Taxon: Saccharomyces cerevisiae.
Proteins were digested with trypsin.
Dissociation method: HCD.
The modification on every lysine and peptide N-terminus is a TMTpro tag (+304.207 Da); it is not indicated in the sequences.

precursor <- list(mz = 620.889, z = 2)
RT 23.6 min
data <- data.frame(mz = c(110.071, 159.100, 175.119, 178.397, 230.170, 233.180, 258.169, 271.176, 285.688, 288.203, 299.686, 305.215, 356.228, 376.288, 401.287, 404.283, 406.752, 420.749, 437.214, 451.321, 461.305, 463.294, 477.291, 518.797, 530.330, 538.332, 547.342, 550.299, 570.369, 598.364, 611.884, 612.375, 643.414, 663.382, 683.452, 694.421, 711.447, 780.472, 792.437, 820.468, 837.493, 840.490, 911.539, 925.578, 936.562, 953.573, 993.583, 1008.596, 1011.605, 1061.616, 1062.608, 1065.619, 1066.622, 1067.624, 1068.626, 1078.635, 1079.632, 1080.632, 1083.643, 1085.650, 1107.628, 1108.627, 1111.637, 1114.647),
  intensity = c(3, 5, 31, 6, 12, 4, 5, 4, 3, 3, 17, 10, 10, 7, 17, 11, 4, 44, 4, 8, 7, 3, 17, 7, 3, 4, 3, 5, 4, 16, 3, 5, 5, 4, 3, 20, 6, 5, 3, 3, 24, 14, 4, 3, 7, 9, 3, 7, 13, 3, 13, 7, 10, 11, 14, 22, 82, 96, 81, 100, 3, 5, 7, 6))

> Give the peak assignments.
175.119	y(1)
288.203	y(2)
401.287	y(3)
530.330	y(4)
643.414	y(5)
780.472	y(6)
837.493	y(7)
404.283	b(1)
461.305	b(2)
598.364	b(3)
711.447	b(4)
356.228	b(4)^2+
840.490	b(5)
420.749	b(5)^2+
953.573	b(6)
477.291	b(6)^2+
271.176	y(2)-NH3
820.468	y(7)-NH3
376.288	a(1)
570.369	a(3)
683.452	a(4)
925.578	a(6)
611.884	precursor-H2O^2+
612.375	precursor-NH3^2+
437.214	int. GHLE
110.071	Imm-H
305.215	whole tag

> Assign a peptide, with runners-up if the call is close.
VGHLELLR
Match confidence: 0.99

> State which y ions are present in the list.
y1, y2, y3, y4, y5, y6 and y7.

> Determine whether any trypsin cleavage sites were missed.
None were missed.